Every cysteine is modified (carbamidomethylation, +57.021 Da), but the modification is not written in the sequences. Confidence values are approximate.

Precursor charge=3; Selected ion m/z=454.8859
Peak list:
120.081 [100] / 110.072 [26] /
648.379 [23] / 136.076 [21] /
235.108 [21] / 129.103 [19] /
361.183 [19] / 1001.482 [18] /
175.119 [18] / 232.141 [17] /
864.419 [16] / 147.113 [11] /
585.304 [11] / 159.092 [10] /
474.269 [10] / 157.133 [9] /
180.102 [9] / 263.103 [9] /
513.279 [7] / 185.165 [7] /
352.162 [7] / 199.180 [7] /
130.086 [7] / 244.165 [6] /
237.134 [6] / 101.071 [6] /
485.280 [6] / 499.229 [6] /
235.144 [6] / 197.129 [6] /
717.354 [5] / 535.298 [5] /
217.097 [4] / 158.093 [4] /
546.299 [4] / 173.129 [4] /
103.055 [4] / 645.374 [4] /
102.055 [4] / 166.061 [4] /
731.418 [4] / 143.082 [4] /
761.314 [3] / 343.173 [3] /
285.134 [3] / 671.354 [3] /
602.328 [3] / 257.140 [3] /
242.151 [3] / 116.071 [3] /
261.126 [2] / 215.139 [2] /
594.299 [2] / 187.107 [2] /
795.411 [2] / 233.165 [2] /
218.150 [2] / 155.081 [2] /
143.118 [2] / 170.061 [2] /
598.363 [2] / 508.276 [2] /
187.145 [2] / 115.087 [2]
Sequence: FDVHFDQLEGR
Confidence: 0.99
Mods: none
Elemental formula: C61H87N17O19
Calculated monoisotopic mass: 1361.6364 Da
Precursor mass error: -0.4 ppm
Cleavages seen: 9 of 10
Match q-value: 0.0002
Organism: Trypanosoma brucei
Order not shown by the fragments: F1-D2
Interpreted peaks:
mz,ion
101.07,Imm-Q
102.06,Imm-E
110.07,Imm-H
120.08,Imm-F
158.09,y1-NH3
175.12,y1
232.14,y2
235.11,a2
237.13,internal-VH
242.15,internal-QL
257.14,internal-HF-CO
263.10,b2
285.13,internal-HF
343.17,y3-H2O
352.16,internal-DVH
361.18,y3
474.27,y4
499.23,b4
585.30,y5-NH3
602.33,y5
717.35,y6
864.42,y7
1001.48,y8

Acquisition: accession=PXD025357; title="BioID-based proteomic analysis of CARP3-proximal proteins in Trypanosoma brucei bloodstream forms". The sample under study is from Trypanosoma brucei. The sample: material: cells; time: bloodstream form. The protein sample was treated with trypsin for digestion. Measured on Q Exactive. Peaks come from MaxQuant's processed lists, in which most multiply charged fragments are given as 1+.